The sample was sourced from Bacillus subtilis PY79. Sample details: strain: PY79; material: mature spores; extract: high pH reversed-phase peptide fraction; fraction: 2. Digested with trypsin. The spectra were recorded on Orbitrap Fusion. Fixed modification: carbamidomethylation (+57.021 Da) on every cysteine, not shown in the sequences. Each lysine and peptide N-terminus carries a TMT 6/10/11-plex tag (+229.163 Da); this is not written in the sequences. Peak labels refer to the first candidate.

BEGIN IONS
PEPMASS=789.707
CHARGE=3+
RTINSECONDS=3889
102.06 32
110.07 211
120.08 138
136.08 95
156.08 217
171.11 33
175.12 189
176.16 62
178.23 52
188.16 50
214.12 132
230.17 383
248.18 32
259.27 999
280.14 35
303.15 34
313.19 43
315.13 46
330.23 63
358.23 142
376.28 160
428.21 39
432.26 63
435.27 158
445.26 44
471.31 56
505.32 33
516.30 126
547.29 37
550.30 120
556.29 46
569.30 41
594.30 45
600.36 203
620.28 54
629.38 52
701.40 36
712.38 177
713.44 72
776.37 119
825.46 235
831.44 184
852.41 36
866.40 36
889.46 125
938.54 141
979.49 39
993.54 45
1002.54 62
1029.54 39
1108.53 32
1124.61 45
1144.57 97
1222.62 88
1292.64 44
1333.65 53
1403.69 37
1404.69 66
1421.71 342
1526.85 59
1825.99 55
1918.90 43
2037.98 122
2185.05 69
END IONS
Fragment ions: y1 (156.08), y2 (303.15), b2 (358.23), b3 (445.26), b4 (516.30), b5 (629.38), b7 (831.44), a2 (330.23), imm E (102.06), imm H (110.07), imm F (120.08), tag ion (230.17)
Sequences that fit:
1) AGSALSDISEGDNREEGFFH	very likely
Elemental formula: C98[13C]4H152N27[15N]O37; Bonds covered: 7 of 19; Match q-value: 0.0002; Organism: Bacillus subtilis; Order not shown by the fragments: A1-G2, S6-D7, I8-F18